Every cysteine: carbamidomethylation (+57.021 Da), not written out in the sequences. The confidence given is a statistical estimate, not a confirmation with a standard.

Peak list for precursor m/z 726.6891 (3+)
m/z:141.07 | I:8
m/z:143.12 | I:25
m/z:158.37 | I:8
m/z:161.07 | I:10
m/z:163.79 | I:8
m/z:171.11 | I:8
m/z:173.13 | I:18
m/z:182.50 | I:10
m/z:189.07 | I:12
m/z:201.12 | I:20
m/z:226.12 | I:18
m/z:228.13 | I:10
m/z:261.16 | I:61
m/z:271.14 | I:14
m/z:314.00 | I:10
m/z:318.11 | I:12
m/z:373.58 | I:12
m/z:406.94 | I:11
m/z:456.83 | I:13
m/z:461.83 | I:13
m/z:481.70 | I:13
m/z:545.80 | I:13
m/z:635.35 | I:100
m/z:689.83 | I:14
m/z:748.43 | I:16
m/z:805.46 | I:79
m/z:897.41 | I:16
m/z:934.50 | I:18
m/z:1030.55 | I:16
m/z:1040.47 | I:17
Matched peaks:
y2: 261.16
y6: 635.35
y7: 748.43
y8: 805.46
y9: 934.50
b2: 171.11
b3: 228.13
a2: 143.12
int GM-CO: 161.07
int GM: 189.07
int GPA: 226.12
int GME: 318.11
Shortlist:
- GIGMGNLGPAGMGMEGIGFGINK - 0.90
Formula: C93H152N26O28S3
Monoisotopic mass: 2177.0432 Da
Error: +1.1 ppm
Intensity explained: 61%
Cleavages seen: 7 of 22
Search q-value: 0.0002
From protein: Heterogeneous nuclear ribonucleoprotein M (Hnrnpm, Q9D0E1)

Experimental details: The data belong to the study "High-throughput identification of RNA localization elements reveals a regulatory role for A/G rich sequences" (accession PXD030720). Sample origin: Mus musculus. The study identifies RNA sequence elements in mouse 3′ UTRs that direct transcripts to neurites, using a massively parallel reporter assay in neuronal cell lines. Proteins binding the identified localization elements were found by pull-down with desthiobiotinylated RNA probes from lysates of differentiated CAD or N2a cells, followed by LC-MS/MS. Conditions of this sample: material: RNA pull-down eluate from differentiated neuronal cell lysate; extract: desthiobiotinylated RNA affinity purification. For digestion, trypsin was used. Acquired on Q Exactive HF. Multiply charged fragments may be listed at their singly charged m/z, since the data were charge-deconvoluted.